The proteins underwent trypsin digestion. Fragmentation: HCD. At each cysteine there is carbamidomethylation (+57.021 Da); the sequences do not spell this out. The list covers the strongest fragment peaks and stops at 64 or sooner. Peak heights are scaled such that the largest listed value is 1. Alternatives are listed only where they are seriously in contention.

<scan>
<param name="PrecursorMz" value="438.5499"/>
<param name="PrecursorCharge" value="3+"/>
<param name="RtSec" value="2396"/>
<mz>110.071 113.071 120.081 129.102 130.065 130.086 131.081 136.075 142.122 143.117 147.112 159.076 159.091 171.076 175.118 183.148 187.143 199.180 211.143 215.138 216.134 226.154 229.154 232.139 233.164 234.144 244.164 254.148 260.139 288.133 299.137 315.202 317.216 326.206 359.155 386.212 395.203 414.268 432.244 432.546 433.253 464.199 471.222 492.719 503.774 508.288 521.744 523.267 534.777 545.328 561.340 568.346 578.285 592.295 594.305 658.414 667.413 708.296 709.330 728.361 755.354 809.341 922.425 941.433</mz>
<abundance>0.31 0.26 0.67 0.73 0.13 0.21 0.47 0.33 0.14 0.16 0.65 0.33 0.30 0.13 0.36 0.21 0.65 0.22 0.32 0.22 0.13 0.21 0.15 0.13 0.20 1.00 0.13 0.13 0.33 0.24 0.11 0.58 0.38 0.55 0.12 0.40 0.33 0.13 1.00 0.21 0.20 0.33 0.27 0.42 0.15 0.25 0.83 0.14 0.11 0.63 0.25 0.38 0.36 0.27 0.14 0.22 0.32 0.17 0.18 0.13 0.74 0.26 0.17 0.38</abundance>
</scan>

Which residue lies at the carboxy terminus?
Lysine, K.

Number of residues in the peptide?
11 residues.

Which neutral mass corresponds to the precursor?
A neutral mass of 1312.628 Da follows from (m/z − 1.00728) × 3.

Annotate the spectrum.
129.10 y(1)-H2O+, 130.09 y(1)-NH3+, 131.08 a(2)+, 136.08 imm(Y), 147.11 y(1)+, 159.08 b(2)+, 159.09 imm(W), 216.13 y(2)-H2O+, 234.14 y(2)+, 244.16 a(3)+, 254.15 b(3)-H2O+, 288.13 y(5)-NH3++, 359.16 KDD internal, 432.55 parent-H2O+++, 464.20 y(4)+, 471.22 y(7)++, 521.74 y(8)++, 578.29 y(9)++, 592.30 y(5)+, 755.35 y(6)+, 941.43 y(7)+

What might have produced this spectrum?
GTITWYKDDSK 0.99

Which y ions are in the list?
y1, y2, y4, y5, y6, y7, y8 and y9.

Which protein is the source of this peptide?
Interleukin-1 receptor type 1 (IL1R1, P14778), residues 53 to 63.

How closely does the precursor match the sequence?
That is an error of -1.6 ppm, since the calculated m/z is 438.5506.